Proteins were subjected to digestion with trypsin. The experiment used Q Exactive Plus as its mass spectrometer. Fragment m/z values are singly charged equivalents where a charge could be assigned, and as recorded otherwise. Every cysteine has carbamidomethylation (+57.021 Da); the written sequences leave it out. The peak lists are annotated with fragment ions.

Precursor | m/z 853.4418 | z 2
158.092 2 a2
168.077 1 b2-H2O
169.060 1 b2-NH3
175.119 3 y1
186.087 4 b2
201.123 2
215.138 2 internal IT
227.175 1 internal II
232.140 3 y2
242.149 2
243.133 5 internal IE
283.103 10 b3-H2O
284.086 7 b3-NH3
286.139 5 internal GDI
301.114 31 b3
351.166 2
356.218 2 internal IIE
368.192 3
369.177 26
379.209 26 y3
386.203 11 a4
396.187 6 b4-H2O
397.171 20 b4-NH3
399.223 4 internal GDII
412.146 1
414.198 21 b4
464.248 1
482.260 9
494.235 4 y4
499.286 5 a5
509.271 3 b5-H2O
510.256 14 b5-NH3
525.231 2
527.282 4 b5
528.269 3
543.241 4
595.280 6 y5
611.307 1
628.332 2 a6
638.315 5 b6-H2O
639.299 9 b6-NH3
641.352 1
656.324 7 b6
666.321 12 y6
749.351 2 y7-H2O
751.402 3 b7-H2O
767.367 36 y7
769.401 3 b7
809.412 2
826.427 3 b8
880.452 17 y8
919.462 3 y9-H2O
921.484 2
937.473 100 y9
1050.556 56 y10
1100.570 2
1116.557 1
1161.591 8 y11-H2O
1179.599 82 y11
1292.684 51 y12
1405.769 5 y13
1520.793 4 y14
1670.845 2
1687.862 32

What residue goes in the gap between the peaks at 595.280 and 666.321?
Gap: 71.041 | Match: alanine (A) | Residue mass: 71.037

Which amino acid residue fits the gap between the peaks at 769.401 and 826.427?
The gap comes to 57.026. The residue that fits is glycine (G), residue mass 57.021.

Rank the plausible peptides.
* QGDIIELGITATDFGR, 99%

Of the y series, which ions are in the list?
y1, y2, y3, y4, y5, y6, y7, y8, y9, y10, y11, y12, y13 and y14.

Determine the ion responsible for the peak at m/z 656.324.
The ion b6 accounts for m/z 656.324: the first 6 residues (QGDIIE), charge 1+.